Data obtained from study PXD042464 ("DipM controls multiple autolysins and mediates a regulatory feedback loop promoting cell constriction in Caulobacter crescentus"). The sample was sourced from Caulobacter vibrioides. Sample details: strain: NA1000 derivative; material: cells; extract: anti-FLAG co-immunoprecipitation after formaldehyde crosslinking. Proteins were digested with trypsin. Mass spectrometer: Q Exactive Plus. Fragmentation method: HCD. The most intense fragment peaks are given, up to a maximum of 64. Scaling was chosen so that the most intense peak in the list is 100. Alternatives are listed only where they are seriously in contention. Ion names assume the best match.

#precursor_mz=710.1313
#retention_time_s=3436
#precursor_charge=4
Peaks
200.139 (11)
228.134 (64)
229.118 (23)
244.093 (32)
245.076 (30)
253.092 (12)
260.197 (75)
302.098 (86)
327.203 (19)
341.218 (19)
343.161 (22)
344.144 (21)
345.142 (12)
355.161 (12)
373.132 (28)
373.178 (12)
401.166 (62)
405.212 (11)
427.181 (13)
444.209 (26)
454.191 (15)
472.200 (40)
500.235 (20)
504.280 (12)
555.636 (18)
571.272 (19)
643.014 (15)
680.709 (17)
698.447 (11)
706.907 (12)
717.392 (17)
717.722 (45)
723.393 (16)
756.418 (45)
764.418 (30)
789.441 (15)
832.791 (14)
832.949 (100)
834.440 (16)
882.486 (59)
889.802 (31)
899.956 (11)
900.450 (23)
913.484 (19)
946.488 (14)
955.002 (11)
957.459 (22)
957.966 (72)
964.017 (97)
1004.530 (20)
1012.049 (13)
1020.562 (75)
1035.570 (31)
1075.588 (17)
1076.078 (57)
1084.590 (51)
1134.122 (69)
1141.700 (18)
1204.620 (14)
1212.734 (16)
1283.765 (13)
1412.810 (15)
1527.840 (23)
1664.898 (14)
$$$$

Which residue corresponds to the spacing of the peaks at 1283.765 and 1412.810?
Subtraction gives 129.045, which matches the residue mass of glutamate (E) (129.043).

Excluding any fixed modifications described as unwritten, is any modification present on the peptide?
No reportable modification.

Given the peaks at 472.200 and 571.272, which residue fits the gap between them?
Taking the difference yields 99.072, in agreement with valine (V), residue mass 99.068.

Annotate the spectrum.
260.20 = y2+, 698.45 = y6+, 1141.70 = y10+, 1212.73 = y11+, 1283.77 = y12+, 1412.81 = y13+, 706.91 = y13++, 1527.84 = y14+, 764.42 = y14++, 1664.90 = y15+, 832.95 = y15++, 555.64 = y15+++, 882.49 = y16++, 964.02 = y17++, 643.01 = y17+++, 1020.56 = y18++, 680.71 = y18+++, 1084.59 = y19++, 723.39 = y19+++, 1134.12 = y20++, 756.42 = y20+++, 789.44 = y21+++, 889.80 = y24+++, 913.48 = y25+++, 228.13 = b3+, 343.16 = b4+, 472.20 = b5+, 571.27 = b6+, 955.00 = y17-H2O++, 1012.05 = y18-NH3++, 1075.59 = y19-H2O++, 1076.08 = y19-NH3++, 454.19 = b5-H2O+, 200.14 = a3+, 444.21 = a5+, 229.12 = EV internal, 244.09 = AGD internal, 245.08 = DE internal, 253.09 = HD internal, 302.10 = GDE internal, 327.20 = VVQ internal, 341.22 = VQL internal, 344.14 = DEV internal, 401.17 = GDEV internal, 405.21 = QLY internal, 504.28 = VQLY internal

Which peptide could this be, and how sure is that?
VAGDEVVQLYVHDEAASVTRPVLELK [firm]